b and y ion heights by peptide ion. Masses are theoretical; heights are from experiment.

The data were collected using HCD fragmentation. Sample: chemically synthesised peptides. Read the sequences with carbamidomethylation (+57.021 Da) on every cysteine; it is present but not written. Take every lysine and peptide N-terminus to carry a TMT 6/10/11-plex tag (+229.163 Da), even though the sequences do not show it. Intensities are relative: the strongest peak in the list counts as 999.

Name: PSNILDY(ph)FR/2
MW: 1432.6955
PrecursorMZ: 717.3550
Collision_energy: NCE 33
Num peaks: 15
175.119 470 y1
322.187 50 y2
414.255 120 b2
528.298 230 b3
565.217 999 y3
641.382 350 b4
680.244 120 y4
754.466 270 b5
793.328 200 y5
869.493 869 b6
906.412 110 y6
1020.455 70 y7
1107.487 90 y8
1112.523 140 b7
1259.591 210 b8

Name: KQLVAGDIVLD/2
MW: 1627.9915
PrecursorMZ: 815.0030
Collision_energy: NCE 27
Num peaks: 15
247.129 40 y2
346.197 10 y3
499.842 40 b5²⁺
528.352 10 b6²⁺
585.866 480 b7²⁺
587.428 10 b1
642.408 569 b8²⁺
691.942 999 b9²⁺
748.484 420 b10²⁺
828.571 10 b3
927.639 20 b4
998.676 10 b5
1170.725 10 b7
1283.809 20 b8
1382.877 10 b9

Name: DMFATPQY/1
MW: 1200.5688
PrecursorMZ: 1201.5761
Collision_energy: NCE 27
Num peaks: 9
345.197 50 b1
407.193 70 y3
476.238 70 b2
508.240 20 y4
623.306 160 b3
694.343 360 b4
795.391 999 b5
892.444 20 b6
1020.502 150 b7